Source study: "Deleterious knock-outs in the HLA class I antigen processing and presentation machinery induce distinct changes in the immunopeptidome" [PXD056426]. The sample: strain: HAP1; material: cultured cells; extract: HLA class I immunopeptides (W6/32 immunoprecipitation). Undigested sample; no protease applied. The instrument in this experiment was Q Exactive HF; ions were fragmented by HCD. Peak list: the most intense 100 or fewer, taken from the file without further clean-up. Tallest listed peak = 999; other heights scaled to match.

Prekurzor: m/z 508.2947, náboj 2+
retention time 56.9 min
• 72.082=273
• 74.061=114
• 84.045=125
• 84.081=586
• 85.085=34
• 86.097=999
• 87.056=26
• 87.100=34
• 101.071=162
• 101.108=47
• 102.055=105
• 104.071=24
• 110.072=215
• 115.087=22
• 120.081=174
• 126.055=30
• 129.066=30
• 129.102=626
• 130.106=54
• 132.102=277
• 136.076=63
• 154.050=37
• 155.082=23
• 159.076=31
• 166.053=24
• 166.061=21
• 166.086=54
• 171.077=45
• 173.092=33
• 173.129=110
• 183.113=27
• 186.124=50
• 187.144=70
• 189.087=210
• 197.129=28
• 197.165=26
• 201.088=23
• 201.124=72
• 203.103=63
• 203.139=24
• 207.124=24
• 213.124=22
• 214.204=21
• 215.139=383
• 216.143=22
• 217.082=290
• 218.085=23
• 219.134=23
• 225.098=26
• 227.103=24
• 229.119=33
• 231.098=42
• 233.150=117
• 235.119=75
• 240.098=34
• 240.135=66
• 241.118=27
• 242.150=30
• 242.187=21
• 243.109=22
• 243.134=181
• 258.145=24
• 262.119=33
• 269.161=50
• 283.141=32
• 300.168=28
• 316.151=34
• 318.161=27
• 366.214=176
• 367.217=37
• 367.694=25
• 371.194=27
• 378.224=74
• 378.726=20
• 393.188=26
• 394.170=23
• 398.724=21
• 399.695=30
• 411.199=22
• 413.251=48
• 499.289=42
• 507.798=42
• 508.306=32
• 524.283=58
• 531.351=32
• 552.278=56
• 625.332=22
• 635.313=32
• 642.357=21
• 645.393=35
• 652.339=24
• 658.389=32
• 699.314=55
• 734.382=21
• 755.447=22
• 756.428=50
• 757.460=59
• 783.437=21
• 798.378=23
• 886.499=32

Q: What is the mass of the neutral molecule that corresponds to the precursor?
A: The expression (m/z − 1.00728) × 2 evaluates to 1014.575 Da.

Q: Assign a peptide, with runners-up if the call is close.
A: LEQNGKITL
Reliability: 0.95
Other candidates: none close

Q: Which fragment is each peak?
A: y1 = 132.102; y2 = 233.150; y5 = 531.351; y6 = 645.393; b2 = 243.134; b3 = 371.194; b7 = 783.437; y7-H2O = 755.447; y7-NH3 = 756.428; y7-H2O++ = 378.224; b6-H2O = 652.339; a2 = 215.139; precursor-H2O++ = 499.289; internal NGK = 300.168; internal NGKI = 413.251; imm T = 74.061; imm E-H2O = 84.045; imm K-NH3 = 84.081; imm L/I = 86.097; imm N = 87.056; imm Q = 101.071; imm K = 101.108; imm E = 102.055; imm K-NH3 M+1 = 85.085; imm L/I M+1 = 87.100; a2 M+1 = 216.143; y7-H2O++ M+1 = 378.726
Likely interfering peptide: SEVM(+15.99)GEPHL, charge 2, m/z 507.73; its peaks: b2 = 217.082; y2 = 269.161; b3 = 316.151; y3 = 366.214; y5 = 552.278; y6 = 699.314; y7 = 798.378